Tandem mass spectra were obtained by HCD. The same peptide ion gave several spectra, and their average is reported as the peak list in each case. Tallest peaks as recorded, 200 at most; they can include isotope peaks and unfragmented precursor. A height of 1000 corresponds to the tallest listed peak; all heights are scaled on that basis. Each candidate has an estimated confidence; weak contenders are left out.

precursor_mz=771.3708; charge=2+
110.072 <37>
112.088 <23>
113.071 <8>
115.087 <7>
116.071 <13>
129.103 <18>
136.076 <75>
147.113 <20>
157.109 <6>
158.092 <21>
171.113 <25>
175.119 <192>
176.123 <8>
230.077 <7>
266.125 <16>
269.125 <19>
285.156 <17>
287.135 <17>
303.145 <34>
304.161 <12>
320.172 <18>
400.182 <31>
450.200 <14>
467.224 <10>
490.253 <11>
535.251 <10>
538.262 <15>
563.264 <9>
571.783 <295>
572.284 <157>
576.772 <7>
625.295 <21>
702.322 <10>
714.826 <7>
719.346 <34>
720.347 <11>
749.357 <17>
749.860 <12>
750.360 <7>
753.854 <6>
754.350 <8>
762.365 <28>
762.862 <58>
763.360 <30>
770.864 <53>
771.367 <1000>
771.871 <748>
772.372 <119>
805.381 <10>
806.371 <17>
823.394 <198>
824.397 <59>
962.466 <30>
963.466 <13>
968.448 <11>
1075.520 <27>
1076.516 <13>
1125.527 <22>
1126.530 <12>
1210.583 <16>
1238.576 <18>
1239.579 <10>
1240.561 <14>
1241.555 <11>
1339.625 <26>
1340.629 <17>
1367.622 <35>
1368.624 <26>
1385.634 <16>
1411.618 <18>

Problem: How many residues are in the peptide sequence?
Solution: 13 amino acid residues.

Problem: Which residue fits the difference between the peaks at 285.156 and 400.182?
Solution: Taking the difference yields 115.026, in agreement with aspartate (D), residue mass 115.027.

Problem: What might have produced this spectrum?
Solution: {"LGNDYRPTSAYER": "very high, 99%"}

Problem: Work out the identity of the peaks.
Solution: 771.367 = precursor++; 771.871 = precursor++ iso1; 571.783 = y9++; 823.394 = y7+; 175.119 = y1+; 572.284 = y9++ iso1; 772.372 = precursor++ iso2; 136.076 = Imm-Y; 824.397 = y7+ iso1; 762.862 = precursor-NH3++; 1367.622 = b12+; 719.346 = b6+; 400.182 = b4+; 962.466 = y8-NH3+; 763.360 = precursor-NH3++ iso1; 762.365 = precursor-H2O++; 1075.520 = b10+; 1368.624 = b12+ iso1; 1339.625 = a12+; 171.113 = b2+; 112.088 = Imm-R-NH3; 1125.527 = y9-NH3+; 625.295 = y5+; 158.092 = y1-NH3+; 1238.576 = b11+; 1411.618 = y12-NH3+; 320.172 = internal YR; 806.371 = y7-NH3+; 287.135 = y2-NH3+; 285.156 = b3+; 1340.629 = a12+ iso1; 1210.583 = a11+; 538.262 = y4+; 1240.561 = y10-NH3+; 450.200 = y3-NH3+; 963.466 = y8-NH3+ iso1; 1076.516 = b10+ iso1; 1126.530 = y9-NH3+ iso1; 304.161 = y2+; 490.253 = y8++; 720.347 = b6+ iso1; 1241.555 = y10-NH3+ iso1; 805.381 = y7-H2O+; 467.224 = y3+; 1239.579 = b11+ iso1; 702.322 = b6-NH3+; 176.123 = y1+ iso1; 714.826 = y12++; 230.077 = internal ND; 157.109 = y1-H2O+